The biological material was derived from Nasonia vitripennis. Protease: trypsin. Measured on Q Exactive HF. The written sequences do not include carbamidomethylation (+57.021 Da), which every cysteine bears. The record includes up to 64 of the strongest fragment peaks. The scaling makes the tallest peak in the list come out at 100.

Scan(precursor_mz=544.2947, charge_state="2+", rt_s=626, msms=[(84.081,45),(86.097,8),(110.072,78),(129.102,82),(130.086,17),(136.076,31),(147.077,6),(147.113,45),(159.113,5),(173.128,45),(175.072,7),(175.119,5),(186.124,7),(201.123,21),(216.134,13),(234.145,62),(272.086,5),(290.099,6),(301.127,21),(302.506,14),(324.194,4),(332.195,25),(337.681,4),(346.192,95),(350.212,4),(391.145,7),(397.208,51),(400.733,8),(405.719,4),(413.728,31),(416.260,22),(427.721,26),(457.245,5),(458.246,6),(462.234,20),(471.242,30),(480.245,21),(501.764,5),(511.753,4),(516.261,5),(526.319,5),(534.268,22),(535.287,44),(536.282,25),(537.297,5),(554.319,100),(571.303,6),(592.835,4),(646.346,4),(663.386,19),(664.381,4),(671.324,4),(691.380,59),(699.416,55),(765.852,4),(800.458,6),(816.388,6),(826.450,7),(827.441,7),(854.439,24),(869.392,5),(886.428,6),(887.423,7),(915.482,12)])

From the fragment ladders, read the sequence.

Precursor (2+) at m/z 544.2947: neutral mass 1086.575 Da.

y series from the C-terminal end, starting value H2O + H+ (19.018):
y1 147.113: +128.095 = K
y2 234.145: +87.032 = S
y3 397.208: +163.063 = Y
y4 534.268: +137.060 = H
y5 671.324: +137.056 = H
Step from the last y ion to MH+: 416.26 = a gap (residues unknown)

Start at 1.007 (a proton) and follow the b series from the N-terminus:
b 554.319: +553.312 = a gap (residues unknown)
b 691.380: +137.061 = H
b 854.439: +163.059 = Y
Delta (MH+ - H2O - last b): 215.13 = possibly K + S

Combined: [416.26]HHYSK. These steps give only the mass of each gap.

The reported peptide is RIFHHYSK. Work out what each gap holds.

RIF accounts for the 416.26 gap (calc. 416.254).
Whole peptide: calculated 1086.572 Da, measured 1086.575.

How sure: 0.99
Identified fragments:
554.32  b4
346.19  b5^2
129.10  y1-H2O
110.07  imm. H
234.15  y2
691.38  b5
397.21  y3
147.11  y1
84.08  imm. K-NH3
535.29  prec-H2O^2
136.08  imm. Y
471.24  b7^2
427.72  b6^2
854.44  b6
534.27  y4
301.13  internal HY
462.23  b7-H2O^2
663.39  a5
130.09  y1-NH3
216.13  y2-H2O
86.10  imm. L/I
826.45  a6
537.30  b4-NH3
516.26  y4-H2O
337.68  b5-NH3^2
671.32  y5